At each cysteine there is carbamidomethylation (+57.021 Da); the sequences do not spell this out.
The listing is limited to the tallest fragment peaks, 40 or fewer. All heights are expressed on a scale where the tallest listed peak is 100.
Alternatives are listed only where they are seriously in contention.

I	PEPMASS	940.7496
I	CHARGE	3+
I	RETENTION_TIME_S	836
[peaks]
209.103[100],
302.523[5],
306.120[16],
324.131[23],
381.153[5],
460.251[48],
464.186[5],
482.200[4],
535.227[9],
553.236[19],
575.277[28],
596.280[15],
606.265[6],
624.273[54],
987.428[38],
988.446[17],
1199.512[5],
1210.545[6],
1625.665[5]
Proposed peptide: HADGTAAPGAEPSTSDRPDAPEDDSPTR
Conf.: fairly high
PTMs: none
Formula: C113H174N36O49
Calculated monoisotopic mass: 2819.2230 Da
Share of listed intensity explained: 92%
Bond coverage: 10 of 27
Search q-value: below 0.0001
Observed mass: 2819.227 Da
Stretches of unproven order: H1-A2, P8-R17, P18-D19, A20-D23, S25-R28
Peak assignments: [(460.251, "y(4)+"), (575.277, "y(5)+"), (987.428, "y(9)+"), (1199.512, "y(11)+"), (209.103, "b(2)+"), (324.131, "b(3)+"), (381.153, "b(4)+"), (482.200, "b(5)+"), (553.236, "b(6)+"), (624.273, "b(7)+"), (306.120, "b(3)-H2O+"), (464.186, "b(5)-H2O+"), (535.227, "b(6)-H2O+"), (606.265, "b(7)-H2O+"), (596.280, "a(7)+")]

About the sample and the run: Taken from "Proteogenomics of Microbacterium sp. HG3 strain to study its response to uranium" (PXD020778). Sampled organism(s): Microbacterium sp. Proteolytic enzyme: trypsin. Spectrometer: Q Exactive HF.